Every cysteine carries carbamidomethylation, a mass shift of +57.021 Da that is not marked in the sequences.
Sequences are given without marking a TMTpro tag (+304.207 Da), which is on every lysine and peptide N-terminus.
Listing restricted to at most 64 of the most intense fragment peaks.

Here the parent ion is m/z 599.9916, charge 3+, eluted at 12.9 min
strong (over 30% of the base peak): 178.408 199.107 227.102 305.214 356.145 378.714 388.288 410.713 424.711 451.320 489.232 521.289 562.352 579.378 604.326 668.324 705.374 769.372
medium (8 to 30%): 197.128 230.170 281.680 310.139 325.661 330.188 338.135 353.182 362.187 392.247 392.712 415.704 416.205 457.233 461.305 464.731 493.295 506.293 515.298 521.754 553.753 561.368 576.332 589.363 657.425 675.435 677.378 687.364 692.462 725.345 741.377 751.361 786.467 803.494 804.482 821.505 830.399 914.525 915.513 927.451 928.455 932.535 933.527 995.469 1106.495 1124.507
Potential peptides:
1) SEM[+15.9949]TPE[-18.0106]ELQK [0.60]
2) SEM[+15.9949]TPEE[-18.0106]LQK [0.30]
Localization is not certain.
Observed mass: 1796.953 Da
Interpreted peaks for the leading candidate:
199.107	internal-TP
281.680	y2-NH3++
305.214	cleaved tag
310.139	internal-TPE[-18.0106]
338.135	internal-PE[-18.0106]E
392.247	b1
451.320	y1
493.295	a2
506.293	y6-H2O++
515.298	y6++
521.289	b2
561.368	y2-H2O
562.352	y2-NH3
579.378	y2
604.326	b3-CH4SO
668.324	b3
675.435	y3-NH3
692.462	y3
705.374	b4-CH4SO
741.377	a4
751.361	b4-H2O
769.372	b4
803.494	y4-H2O
804.482	y4-NH3
821.505	y4
914.525	y5-H2O
915.513	y5-NH3
932.535	y5
1106.495	b7

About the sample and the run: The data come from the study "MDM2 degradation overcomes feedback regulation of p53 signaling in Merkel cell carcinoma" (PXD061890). The sample was taken from Homo sapiens. The protease here was trypsin. For these measurements the instrument was Orbitrap Fusion Lumos and fragmentation was done by HCD.